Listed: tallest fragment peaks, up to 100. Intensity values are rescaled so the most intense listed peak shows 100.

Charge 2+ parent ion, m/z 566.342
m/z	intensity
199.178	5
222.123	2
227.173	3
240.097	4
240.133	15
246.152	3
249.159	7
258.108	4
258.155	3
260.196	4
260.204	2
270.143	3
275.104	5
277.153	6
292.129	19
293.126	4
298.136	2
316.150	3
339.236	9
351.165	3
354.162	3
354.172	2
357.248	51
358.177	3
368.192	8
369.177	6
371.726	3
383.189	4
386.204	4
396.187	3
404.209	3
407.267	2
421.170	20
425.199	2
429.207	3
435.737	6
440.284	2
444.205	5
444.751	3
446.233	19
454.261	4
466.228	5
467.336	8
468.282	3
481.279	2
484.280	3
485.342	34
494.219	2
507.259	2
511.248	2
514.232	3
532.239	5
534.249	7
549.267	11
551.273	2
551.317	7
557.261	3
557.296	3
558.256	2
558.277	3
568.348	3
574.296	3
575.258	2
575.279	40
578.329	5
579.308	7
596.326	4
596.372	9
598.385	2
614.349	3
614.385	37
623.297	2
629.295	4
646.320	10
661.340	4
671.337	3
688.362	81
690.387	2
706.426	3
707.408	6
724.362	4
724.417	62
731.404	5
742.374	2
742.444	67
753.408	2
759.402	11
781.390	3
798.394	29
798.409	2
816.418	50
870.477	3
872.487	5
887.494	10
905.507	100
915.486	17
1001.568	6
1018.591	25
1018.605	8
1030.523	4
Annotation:
260.196 → y2+ +LK
357.248 → y3+ +P
485.342 → y4+ +K
614.385 → y5+ +E
742.444 → y6+ +Q
371.726 → y6++
905.507 → y7+ +Y
1018.591 → y8+ +L
227.173 → b2+ +LL
872.487 → b7+
339.236 → y3-H2O+
467.336 → y4-H2O+
596.372 → y5-H2O+
887.494 → y7-H2O+
1001.568 → y8-NH3+
484.280 → b8-H2O++
199.178 → a2+
368.192 → int(QEK-H2O)
386.204 → int(QEK)
421.170 → int(YQE)
468.282 → int(EKPL)
549.267 → int(YQEK)
Sequence: LLYQEKPLK
Conf.: high
Mods: none
Molecular formula: C54H90N12O14
Monoisotopic mass: 1130.6699 Da
Intensity explained: 42%
Backbone bonds with an ion: 7 of 8
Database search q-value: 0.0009
Observed mass: 1130.669 Da
Order taken from the database: L8-K9

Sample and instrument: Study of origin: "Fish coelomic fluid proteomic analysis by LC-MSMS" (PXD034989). The study characterises the proteome of rainbow trout coelomic fluid and looks for proteins that explain why salmonid eggs stay viable after ovulation. Coelomic fluid from three salmonid species was compared with ovarian fluid from non-salmonid fishes. Rainbow trout coelomic fluid was also fractionated by gel filtration and anion exchange, and the fractions that preserved egg viability were analysed. Proteolytic enzyme: trypsin. MS instrument: timsTOF Pro.